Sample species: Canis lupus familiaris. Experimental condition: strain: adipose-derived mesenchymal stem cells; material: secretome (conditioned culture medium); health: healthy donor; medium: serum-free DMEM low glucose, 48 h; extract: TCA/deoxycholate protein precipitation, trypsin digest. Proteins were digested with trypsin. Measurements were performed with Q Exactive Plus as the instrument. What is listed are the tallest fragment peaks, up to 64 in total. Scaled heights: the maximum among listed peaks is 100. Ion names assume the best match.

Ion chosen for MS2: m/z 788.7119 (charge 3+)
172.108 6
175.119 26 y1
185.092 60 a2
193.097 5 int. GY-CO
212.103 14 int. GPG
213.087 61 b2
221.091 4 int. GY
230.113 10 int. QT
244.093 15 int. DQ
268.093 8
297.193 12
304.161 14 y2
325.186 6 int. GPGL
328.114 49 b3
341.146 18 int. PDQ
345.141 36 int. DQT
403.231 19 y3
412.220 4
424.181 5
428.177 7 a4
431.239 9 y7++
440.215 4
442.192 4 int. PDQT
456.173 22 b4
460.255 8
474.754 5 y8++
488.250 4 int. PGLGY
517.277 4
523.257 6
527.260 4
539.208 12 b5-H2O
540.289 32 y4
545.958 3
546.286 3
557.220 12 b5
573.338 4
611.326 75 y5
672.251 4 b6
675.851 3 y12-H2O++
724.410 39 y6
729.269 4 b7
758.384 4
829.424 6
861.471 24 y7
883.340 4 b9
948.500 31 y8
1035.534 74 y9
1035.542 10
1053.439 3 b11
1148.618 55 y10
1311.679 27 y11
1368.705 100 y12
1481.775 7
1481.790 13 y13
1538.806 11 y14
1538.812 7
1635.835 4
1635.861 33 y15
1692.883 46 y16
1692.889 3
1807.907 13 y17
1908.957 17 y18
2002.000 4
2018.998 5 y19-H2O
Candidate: DPDQTDGPGLGYLSSHIAHVER
Reliability: 99%
Calculated mass: 2363.1142 Da; Mass error: -0.1 ppm; Intensity explained: 90%; Backbone bonds with an ion: 20 of 21; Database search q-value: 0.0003; Species: Canis lupus